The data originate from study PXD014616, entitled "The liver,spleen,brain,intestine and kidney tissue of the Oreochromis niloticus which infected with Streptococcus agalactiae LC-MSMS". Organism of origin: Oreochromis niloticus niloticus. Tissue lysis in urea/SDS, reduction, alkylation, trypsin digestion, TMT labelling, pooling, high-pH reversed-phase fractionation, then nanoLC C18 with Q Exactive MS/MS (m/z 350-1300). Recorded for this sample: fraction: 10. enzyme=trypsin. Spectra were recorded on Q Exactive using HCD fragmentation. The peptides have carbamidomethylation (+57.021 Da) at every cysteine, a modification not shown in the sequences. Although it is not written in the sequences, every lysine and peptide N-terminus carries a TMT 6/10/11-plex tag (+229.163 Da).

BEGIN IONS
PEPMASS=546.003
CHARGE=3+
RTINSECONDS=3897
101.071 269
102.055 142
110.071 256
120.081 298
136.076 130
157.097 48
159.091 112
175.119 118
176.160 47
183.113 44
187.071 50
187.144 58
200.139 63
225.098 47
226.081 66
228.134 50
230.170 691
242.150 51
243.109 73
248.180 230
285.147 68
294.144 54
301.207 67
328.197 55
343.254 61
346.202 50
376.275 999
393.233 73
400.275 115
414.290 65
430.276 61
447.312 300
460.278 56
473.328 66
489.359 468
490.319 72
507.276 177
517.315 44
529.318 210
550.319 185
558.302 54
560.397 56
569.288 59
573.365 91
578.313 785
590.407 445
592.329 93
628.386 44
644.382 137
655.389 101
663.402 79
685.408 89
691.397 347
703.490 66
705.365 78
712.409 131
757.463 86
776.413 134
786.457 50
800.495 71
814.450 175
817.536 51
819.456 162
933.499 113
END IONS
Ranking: {"YGGALQNLTLK": "90%"}
PTMs: only the fixed ones
Monoisotopic mass: 1634.9761 Da
Bonds covered: 9 of 10
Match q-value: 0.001
Source protein: AP-2 complex subunit alpha (AP2A1, A0A669DRF6)
Residues: 834-844
Species: Oreochromis niloticus
Observed mass: 1634.987 Da
Order taken from the database: none
Peak assignments: y1 = 376.275 | y2 = 489.359 | y3 = 590.407 | y4 = 703.490 | y5 = 817.536 | b1 = 393.233 | b3 = 507.276 | b4 = 578.313 | b5 = 691.397 | b6 = 819.456 | b7 = 933.499 | a4 = 550.319 | a5 = 663.402 | internal NL-CO = 200.139 | internal NL = 228.134 | internal LQ = 242.150 | internal QN = 243.109 | Q immonium = 101.071 | Y immonium = 136.076 | cleaved tag = 230.170